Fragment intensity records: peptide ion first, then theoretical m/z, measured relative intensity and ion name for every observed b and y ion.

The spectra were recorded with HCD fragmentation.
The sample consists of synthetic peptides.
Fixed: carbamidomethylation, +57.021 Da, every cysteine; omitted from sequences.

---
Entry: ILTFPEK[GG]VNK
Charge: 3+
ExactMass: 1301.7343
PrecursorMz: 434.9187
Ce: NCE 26
masses: [147.113,227.175,261.156,301.685,328.223,360.224,414.732,475.292,488.267,538.790,572.344,595.332,602.362,731.405,828.457,975.526]
heights: [5,28,12,1,6,11,100,3,28,10,2,15,42,10,89,10]
assignment: ["y1","b2","y2","y4^2+","b3","y3","y6^2+","b4","y7^2+","y8^2+","b5","y9^2+","y4","y5","y6","y7"]

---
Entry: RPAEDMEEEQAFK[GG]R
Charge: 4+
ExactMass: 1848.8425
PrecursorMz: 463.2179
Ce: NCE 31
masses: [175.119,254.161,282.666,285.138,325.198,382.214,417.257,454.241,564.325,569.268,575.778,635.362,700.308,763.421,829.351,892.464,958.393,1021.506]
heights: [20,16,3,3,28,3,21,21,38,100,3,42,20,18,4,13,2,4]
assignment: ["y1","b2","y3^2+","b5^2+","b3","y5^2+","y2","b4","y3","b5","y8^2+","y4","b6","y5","b7","y6","b8","y7"]

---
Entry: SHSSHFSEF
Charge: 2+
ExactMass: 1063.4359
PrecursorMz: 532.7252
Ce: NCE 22
masses: [166.086,225.098,295.129,312.130,342.148,382.161,385.664,450.186,489.209,529.229,536.221,666.288,683.290,753.320,770.322,840.352,899.364]
heights: [13,33,6,4,5,8,13,100,8,6,12,2,18,4,13,34,15]
assignment: ["y1","b2","y2","b3","b6^2+","y3","b7^2+","b8^2+","y8^2+","y4","b5","y5","b6","y6","b7","y7","b8"]

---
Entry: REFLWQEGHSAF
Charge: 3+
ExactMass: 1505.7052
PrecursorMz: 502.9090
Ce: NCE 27
masses: [166.086,237.123,286.151,366.695,388.172,433.219,461.214,481.212,518.236,546.303,592.286,635.802,647.278,671.320,732.383,775.337,860.441,961.416,1046.505]
heights: [35,2,3,8,3,20,3,1,7,100,3,7,20,8,25,13,5,3,3]
assignment: ["y1","y2","b2","b5^2+","y7^2+","b3","y4","y8^2+","y5","b4","b9^2+","b10^2+","y6","b11^2+","b5","y7","b6","y8","b8"]

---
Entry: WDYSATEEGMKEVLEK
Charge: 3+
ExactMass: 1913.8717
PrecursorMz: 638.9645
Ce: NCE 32
masses: [147.113,276.155,302.114,389.239,467.257,488.308,531.779,596.300,617.350,646.824,682.342,725.858,745.445,807.390,864.903,876.486,933.507,1062.550,1191.593,1292.640,1363.677]
heights: [65,33,51,25,17,23,19,7,14,50,51,100,19,98,60,4,50,37,25,18,4]
assignment: ["y1","y2","b2","y3","y8^2+","y4","y9^2+","y10^2+","y5","y11^2+","y12^2+","y13^2+","y6","y14^2+","y15^2+","y7","y8","y9","y10","y11","y12"]

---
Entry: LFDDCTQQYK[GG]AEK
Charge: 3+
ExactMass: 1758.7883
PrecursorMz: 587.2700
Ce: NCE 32
masses: [147.113,261.160,276.155,347.193,376.187,376.701,491.214,504.759,555.283,589.330,635.298,651.244,692.812,750.325,752.394,823.859,880.452,1008.511,1109.559,1269.589,1384.616]
heights: [41,35,27,73,7,4,11,3,5,74,15,9,11,15,100,15,68,35,37,6,3]
assignment: ["y1","b2","y2","y3","b3","y5^2+","b4","y7^2+","y8^2+","y4","y9^2+","b5","y10^2+","y11^2+","y5","y12^2+","y6","y7","y8","y9","y10"]

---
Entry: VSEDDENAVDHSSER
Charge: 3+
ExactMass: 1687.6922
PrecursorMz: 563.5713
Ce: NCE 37
masses: [175.119,187.108,304.162,308.146,365.659,391.194,415.194,450.712,478.226,507.734,572.255,615.284,629.768,687.282,730.311,751.803,795.319,829.380,900.417,1014.460,1143.503,1258.529,1373.556]
heights: [23,21,3,9,8,14,9,9,43,18,10,100,14,23,99,6,12,56,46,36,9,7,6]
assignment: ["y1","b2","y2","y5^2+","y6^2+","y3","y7^2+","y8^2+","y4","y9^2+","y10^2+","y5","y11^2+","y12^2+","y6","y13^2+","y14^2+","y7","y8","y9","y10","y11","y12"]

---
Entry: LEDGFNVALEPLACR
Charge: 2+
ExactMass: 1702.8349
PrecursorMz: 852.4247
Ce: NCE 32
masses: [175.119,243.134,335.150,358.161,406.187,415.182,519.271,562.251,616.324,676.294,731.361,745.366,775.362,846.399,858.450,929.487,959.483,1028.556,1142.599,1289.667,1346.688,1461.715]
heights: [9,10,6,5,7,4,2,3,69,4,2,32,6,3,39,100,1,29,37,6,6,10]
assignment: ["y1","b2","y2","b3","y3","b4","y4","b5","y5","b6","y13^2+","y6","b7","b8","y7","y8","b9","y9","y10","y11","y12","y13"]

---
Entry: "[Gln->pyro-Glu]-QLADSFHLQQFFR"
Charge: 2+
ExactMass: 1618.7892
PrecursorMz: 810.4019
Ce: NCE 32
masses: [175.119,225.123,296.160,322.187,411.187,469.256,488.262,498.219,561.796,597.314,605.312,662.825,698.344,725.373,782.347,838.457,895.431,975.516,1023.489,1122.584,1151.548,1209.616,1298.616,1324.643]
heights: [34,4,15,16,21,24,55,31,12,29,36,12,11,85,49,100,17,73,13,18,13,11,6,5]
assignment: ["y1","b2","b3","y2","b4","y3","y7^2+","b5","y8^2+","y4","y9^2+","y10^2+","y11^2+","y5","b7","y6","b8","y7","b9","y8","b10","y9","b11","y10"]

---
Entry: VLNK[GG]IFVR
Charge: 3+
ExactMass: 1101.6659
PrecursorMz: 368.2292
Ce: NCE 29
masses: [175.119,213.160,274.187,285.174,327.203,388.742,421.256,445.764,534.340,569.341,776.478,890.521]
heights: [43,19,21,2,4,5,100,2,57,6,14,5]
assignment: ["y1","b2","y2","b4^2+","b3","y5^2+","y3","y6^2+","y4","b4","y5","y6"]

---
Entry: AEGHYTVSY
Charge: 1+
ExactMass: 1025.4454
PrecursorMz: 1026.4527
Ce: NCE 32
masses: [201.087,258.108,269.113,368.182,395.167,558.231,632.293,659.278,758.347,769.352,826.373,845.379]
heights: [2,1,4,2,100,72,2,59,31,6,4,12]
assignment: ["b2","b3","y2","y3","b4","b5","y5","b6","b7","y6","y7","b8"]

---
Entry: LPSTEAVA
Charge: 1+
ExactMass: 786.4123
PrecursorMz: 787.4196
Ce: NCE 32
masses: [189.123,211.144,260.160,298.176,399.224,528.266,599.304,674.336,698.372]
heights: [5,30,4,20,20,52,100,20,39]
assignment: ["y2","b2","y3","b3","b4","b5","b6","y7","b7"]

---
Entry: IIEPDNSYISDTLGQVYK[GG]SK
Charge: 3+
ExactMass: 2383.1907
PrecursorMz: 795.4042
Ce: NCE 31
masses: [147.113,227.175,234.145,356.218,369.711,433.740,462.251,476.283,518.793,568.298,639.346,670.346,682.341,726.888,738.414,769.373,808.420,851.936,866.473,908.957,923.495,932.436,966.471,1014.997,1036.579,1045.520,1079.519,1132.552,1137.626,1247.579,1252.653,1339.685,1348.627,1452.769,1615.833,1702.865]
heights: [6,99,23,28,1,2,4,38,4,1,82,4,2,3,45,10,2,1,17,3,100,16,1,45,19,10,6,2,13,3,10,34,3,12,3,2]
assignment: ["y1","b2","y2","b3","y5^2+","y6^2+","y7^2+","y3","y8^2+","b5","y4","y11^2+","b6","y12^2+","y5","b7","y13^2+","y14^2+","y6","y15^2+","y7","b8","y16^2+","y17^2+","y8","b9","y18^2+","b10","y9","b11","y10","y11","b12","y12","y13","y14"]